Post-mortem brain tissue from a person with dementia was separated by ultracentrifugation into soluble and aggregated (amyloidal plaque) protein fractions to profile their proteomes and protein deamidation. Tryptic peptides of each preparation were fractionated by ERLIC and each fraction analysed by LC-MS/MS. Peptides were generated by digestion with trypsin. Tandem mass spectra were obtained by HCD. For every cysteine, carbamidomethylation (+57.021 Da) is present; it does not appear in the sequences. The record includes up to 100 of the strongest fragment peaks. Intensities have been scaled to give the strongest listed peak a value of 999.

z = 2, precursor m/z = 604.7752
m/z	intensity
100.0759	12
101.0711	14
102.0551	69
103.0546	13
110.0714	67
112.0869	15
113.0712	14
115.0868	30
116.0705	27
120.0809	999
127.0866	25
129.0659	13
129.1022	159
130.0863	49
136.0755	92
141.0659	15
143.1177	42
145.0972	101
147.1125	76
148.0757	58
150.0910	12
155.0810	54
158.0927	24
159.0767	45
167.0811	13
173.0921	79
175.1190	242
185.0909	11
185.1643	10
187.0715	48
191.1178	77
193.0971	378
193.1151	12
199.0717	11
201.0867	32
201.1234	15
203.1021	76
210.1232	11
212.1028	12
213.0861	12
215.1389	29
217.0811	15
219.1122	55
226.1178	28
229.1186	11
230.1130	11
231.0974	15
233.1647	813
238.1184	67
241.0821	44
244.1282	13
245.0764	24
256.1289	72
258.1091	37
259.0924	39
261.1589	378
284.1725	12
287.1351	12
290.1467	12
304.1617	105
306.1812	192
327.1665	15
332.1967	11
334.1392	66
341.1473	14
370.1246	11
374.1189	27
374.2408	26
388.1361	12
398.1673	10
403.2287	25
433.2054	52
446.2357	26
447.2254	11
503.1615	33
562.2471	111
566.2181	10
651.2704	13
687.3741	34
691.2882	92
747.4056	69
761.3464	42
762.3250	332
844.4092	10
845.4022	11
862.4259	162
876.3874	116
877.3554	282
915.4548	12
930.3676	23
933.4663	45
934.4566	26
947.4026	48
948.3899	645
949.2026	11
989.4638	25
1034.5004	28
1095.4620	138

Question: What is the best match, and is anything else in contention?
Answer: {"LFADAEEEQ[Deamidated]R": 0.99}

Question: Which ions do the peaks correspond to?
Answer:
175.12	y1
304.16	y2
433.21	y3
562.25	y4
691.29	y5
762.33	y6
877.36	y7
948.39	y8
1095.46	y9
261.16	b2
332.20	b3
447.23	b4
158.09	y1-NH3
287.14	y2-NH3
233.16	a2
159.08	internal AD-CO
173.09	internal AE-CO
187.07	internal AD
191.12	internal FA-CO
201.09	internal AE
219.11	internal FA
231.10	internal EE-CO
241.08	internal EE-H2O
258.11	internal ADA
259.09	internal EE
334.14	internal FAD
370.12	internal EEE-H2O
388.14	internal EEE
102.06	immonium E
112.09	immonium R-NH3
120.08	immonium F

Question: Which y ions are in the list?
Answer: y1, y2, y3, y4, y5, y6, y7, y8 and y9.

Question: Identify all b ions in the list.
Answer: b2, b3 and b4.